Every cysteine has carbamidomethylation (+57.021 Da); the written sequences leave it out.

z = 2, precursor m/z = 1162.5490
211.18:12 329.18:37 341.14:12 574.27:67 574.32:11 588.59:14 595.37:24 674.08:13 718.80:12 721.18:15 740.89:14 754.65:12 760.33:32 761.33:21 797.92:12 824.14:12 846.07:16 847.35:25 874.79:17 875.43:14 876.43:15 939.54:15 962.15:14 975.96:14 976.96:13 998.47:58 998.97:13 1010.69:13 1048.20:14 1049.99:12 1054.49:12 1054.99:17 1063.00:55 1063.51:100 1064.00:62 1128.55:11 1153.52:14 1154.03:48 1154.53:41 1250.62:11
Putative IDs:
- TVPLPSPVQDSENLSGESGTFY (90%)
Modifications: none | Theoretical neutral mass: 2323.0856 Da | Precursor error: -0.9 ppm | Matched intensity: 30% | Bond coverage: 6 of 21 | Protein's organism: Homo sapiens
Peak labels:
329.18  y_2
574.27  y_5
760.33  y_7
847.35  y_8
595.37  b_6
1250.62  b_12
1154.03  prec-H2O^2
1154.53  prec-NH3^2

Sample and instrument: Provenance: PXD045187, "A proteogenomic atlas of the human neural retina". Sample source (organism): Homo sapiens. Conditions of this sample: material: neural retina; clinical group: healthy (no visual impairment). Digestion protease: chymotrypsin. Measurements were performed with timsTOF Pro 2 as the instrument. Low-resolution MS/MS; allow 0.5 m/z on fragment masses.